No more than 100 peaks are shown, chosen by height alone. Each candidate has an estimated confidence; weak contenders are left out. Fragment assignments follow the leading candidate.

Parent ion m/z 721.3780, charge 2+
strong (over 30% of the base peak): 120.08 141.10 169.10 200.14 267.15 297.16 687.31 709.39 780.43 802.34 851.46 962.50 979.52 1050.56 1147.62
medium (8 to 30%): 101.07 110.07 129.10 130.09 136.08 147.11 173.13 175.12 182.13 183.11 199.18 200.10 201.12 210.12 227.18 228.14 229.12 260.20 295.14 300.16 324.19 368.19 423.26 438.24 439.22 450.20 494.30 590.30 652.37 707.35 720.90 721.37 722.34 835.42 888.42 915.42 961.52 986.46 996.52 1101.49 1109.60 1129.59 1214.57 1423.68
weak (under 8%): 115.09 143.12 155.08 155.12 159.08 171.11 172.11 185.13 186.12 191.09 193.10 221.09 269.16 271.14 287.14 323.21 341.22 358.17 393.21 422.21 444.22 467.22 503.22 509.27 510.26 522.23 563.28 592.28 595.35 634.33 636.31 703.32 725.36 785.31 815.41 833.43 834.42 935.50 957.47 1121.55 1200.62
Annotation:
- y1, 147.11
- y2, 260.20
- y3, 423.26
- y4, 494.30
- y5, 595.35
- y6, 652.37
- y7, 709.39
- y8, 780.43
- y9, 851.46
- y10, 979.52
- y11, 1050.56
- y12, 1147.62
- b2, 295.14
- y1-18, 129.10
- y1-17, 130.09
- y10-18, 961.52
- y10-17, 962.50
- a2, 267.15
- internal-PA-28, 141.10
- internal-GT, 159.08
- internal-PA, 169.10
- internal-AQ-28, 172.11
- internal-AQ, 200.10
- internal-AQA, 271.14
- internal-AGGT, 287.14
- internal-PAQ, 297.16
- internal-PAQA, 368.19
- internal-FPAQ, 444.22
- imm. Q, 101.07
- imm. F, 120.08
- imm. Y, 136.08
Top candidate: FFPAQAAGGTAYLK (secure)
Chemical formula: C69H100N16O18 | Calculated mass: 1440.7402 Da | Precursor error: +0.9 ppm | Cleavages seen: 12 of 13 | From protein: 2-dehydro-3-deoxy-phosphogluconate aldolase (eda, A0ABY3Z8S6) | Residues: 148-161 | Order taken from the database: none

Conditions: Organism(s): Streptomyces rimosus subsp. rimosus. Recorded for this sample: material: cells. The peptides result from digestion with trypsin. Spectra were acquired on Q Exactive HF. These are deconvoluted peaks, so an ion of higher charge, the precursor included, can appear at its 1+ m/z.